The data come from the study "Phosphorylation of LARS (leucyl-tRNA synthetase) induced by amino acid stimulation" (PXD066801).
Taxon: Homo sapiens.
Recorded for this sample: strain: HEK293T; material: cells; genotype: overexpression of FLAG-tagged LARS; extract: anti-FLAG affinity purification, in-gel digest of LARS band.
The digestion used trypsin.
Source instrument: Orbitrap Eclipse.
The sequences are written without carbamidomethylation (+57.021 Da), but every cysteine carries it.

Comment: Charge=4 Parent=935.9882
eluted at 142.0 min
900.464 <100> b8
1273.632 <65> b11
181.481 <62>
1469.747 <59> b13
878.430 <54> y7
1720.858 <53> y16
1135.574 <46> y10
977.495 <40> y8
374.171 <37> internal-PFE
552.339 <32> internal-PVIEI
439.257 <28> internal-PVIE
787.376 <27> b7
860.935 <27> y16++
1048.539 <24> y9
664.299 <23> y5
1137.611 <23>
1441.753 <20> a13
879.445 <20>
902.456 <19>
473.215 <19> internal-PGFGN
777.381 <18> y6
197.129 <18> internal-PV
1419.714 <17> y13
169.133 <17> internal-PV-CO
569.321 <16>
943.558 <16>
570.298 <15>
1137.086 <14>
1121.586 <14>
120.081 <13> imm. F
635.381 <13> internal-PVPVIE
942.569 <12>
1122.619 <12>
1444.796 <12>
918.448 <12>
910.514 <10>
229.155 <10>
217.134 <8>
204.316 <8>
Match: GIRDDMVLPFEPVPVIEIPGFGNLSAVTICDELK [90%]
Molecular formula: C169H270N40O51S2
Share of listed intensity explained: 73%
Cleavages seen: 12 of 33
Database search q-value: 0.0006
Taxon: Homo sapiens
Neutral mass: 3739.924 Da
Termini: one end was not made by the enzyme
Order not shown by the fragments: G1-V7, P9-E11, P12-V13, P14-I18, P19-F21, G22-L24, C30-K34